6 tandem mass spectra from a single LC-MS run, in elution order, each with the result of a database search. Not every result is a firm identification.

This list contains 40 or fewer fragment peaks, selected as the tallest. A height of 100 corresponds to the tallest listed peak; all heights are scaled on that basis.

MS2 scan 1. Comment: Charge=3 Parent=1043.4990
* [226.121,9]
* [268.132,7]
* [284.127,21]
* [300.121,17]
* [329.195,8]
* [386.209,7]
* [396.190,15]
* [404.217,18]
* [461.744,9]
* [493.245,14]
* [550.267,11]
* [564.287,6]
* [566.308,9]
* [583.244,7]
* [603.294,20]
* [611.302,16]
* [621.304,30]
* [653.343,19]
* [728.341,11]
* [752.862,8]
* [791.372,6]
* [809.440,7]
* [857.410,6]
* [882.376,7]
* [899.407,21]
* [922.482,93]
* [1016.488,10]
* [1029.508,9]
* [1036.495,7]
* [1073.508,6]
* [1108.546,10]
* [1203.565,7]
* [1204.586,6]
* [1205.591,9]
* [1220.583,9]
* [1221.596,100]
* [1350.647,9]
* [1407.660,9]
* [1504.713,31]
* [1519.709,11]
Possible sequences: none found
Measured neutral mass: 3127.475 Da

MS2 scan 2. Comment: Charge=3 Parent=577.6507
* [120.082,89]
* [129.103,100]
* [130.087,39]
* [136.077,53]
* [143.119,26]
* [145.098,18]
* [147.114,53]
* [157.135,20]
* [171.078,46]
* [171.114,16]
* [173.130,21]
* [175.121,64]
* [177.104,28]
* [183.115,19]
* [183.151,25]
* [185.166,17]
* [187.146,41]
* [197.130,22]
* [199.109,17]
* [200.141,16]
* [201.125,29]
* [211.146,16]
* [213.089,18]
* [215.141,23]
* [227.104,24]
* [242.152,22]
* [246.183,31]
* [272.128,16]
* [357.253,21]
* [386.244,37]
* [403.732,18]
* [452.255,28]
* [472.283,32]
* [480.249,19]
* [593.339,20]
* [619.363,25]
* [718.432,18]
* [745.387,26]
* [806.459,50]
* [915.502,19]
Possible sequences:
1) IPEMAVPDVH[Carbamidomethyl]LPEVK | less likely
2) [Carbamidomethyl]-IPEMAVPDVHLPEVK | less likely
3) IPEM[Carbamidomethyl]AVPDVHLPEVK | less likely
Measured neutral mass: 1729.930 Da
Fragment assignments (first sequence): 129.103 y1-H2O; 130.087 y1-NH3; 147.114 y1; 183.151 a2; 211.146 b2; 246.183 y2; 472.283 y4

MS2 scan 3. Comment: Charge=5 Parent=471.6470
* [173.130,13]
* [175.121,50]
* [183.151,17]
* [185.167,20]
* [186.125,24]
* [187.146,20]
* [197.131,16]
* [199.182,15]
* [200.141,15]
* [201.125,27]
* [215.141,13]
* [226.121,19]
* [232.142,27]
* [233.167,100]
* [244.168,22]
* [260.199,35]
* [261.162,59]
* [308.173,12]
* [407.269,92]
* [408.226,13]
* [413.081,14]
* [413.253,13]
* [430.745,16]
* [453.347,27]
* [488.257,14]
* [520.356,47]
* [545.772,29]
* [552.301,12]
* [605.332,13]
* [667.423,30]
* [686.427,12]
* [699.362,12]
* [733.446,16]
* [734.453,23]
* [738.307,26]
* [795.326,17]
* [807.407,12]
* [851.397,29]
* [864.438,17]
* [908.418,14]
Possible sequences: none found
Measured neutral mass: 2353.199 Da

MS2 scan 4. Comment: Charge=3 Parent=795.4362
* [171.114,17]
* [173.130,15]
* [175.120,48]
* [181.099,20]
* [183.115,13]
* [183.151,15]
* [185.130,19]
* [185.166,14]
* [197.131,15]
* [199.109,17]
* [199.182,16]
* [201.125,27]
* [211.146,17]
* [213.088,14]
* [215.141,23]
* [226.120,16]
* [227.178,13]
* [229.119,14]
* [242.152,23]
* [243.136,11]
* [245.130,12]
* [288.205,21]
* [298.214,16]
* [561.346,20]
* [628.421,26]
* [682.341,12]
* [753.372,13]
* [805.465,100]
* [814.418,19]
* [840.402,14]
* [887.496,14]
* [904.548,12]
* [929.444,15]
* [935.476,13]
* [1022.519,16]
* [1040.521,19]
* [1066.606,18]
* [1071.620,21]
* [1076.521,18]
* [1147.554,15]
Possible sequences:
1) PGFATHAASISPTELVPYGLSLR | highly likely
Share of listed intensity explained: 35%
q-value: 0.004
Protein match: Integrin beta-4 (Itgb4, Q64632)
Species: Rattus norvegicus
Measured neutral mass: 2383.287 Da
Stretches of unproven order: P1-H6, I10-S11, P12-V16, P17-S21
Fragment assignments: 175.120 y1; 288.205 y2; 682.341 b7; 753.372 b8; 805.465 y7; 840.402 b9; 887.496 y17++; 935.476 b10-H2O; 1022.519 b11-H2O; 1040.521 b11

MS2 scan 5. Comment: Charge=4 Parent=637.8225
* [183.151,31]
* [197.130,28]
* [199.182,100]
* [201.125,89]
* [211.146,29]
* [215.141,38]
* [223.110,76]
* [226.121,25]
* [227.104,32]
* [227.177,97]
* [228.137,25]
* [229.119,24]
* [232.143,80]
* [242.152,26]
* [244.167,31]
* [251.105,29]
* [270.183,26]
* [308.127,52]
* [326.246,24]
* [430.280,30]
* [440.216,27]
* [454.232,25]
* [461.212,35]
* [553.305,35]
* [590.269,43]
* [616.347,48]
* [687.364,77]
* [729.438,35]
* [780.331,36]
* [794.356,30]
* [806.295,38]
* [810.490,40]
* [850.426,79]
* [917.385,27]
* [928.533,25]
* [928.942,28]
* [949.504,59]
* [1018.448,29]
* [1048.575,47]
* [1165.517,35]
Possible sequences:
1) SLSYGAIGVIVGHEFTHGFDNN[Deamidated]GR | highly likely
Share of listed intensity explained: 29%
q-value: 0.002
Measured neutral mass: 2547.261 Da
Stretches of unproven order: S1-L2, S3-I7, G8-I10, V11-E14, G18-D20, N21-N22, G23-R24
Fragment assignments: 201.125 b2; 232.143 y2; 242.152 GAI internal; 270.183 IGV internal; 308.127 SYG internal; 461.212 y4; 780.331 y7; 794.356 y14++; 917.385 y8; 928.942 y17++; 1018.448 y9; 1165.517 y10

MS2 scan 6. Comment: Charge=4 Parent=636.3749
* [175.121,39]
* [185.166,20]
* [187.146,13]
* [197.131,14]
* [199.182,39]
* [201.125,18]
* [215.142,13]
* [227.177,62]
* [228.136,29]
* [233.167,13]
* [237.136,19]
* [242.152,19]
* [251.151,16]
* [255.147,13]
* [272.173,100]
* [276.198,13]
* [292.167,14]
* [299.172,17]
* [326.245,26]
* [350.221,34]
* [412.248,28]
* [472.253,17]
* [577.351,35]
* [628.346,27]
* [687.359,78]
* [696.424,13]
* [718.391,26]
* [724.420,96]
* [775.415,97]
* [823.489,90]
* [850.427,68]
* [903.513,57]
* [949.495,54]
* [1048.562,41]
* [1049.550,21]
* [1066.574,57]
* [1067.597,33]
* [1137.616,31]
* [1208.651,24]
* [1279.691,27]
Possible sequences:
1) VHIVGAFVVALGVAAAYKFGVAEPR picked at isotope +1 | almost certain
Share of listed intensity explained: 68%
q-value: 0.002
Protein match: Cytochrome c oxidase subunit 6C-2 (Cox6c2, P11951)
Species: Rattus norvegicus
Measured neutral mass: 2541.470 Da (M+1 peak)
Stretches of unproven order: V1-H2, V4-A6, V9-L11, G12-V13, G20-V21, A22-E23
Fragment assignments: 175.121 y1; 228.136 VGA internal; 237.136 b2; 242.152 ALG internal; 251.151 HI internal; 255.147 y2-NH3; 272.173 y2; 292.167 YK internal; 299.172 GVAA internal; 350.221 b3; 412.248 b8++; 472.253 y4; 577.351 b6; 628.346 y6; 696.424 a7; 718.391 y14++; 724.420 b7; 775.415 y7; 823.489 b8; 903.513 y8; 1048.562 y9-H2O; 1049.550 y9-NH3; 1066.574 y9; 1137.616 y10; 1208.651 y11; 1279.691 y12

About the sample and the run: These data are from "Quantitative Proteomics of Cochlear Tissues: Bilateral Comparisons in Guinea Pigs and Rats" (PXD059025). The study covers Rattus norvegicus and Cavia porcellus. Whole cochlear tissue from healthy guinea pigs and rats was profiled by label-free proteomics to build a cochlear proteome for each species and to compare protein expression between left and right ears. Proteins were separated by SDS-PAGE and gel slices analysed separately; only a subset of gel-slice runs from one animal per species is present here. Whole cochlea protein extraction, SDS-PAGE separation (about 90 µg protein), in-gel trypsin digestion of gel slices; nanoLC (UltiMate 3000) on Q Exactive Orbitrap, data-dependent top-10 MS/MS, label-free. Sample conditions: run type: fraction series; material: cochlea (whole tissue); health: healthy; extract: SDS-PAGE in-gel trypsin digest; fraction: gel slice 2. Protease used: trypsin. MS2 spectra: HCD, acquired on Q Exactive.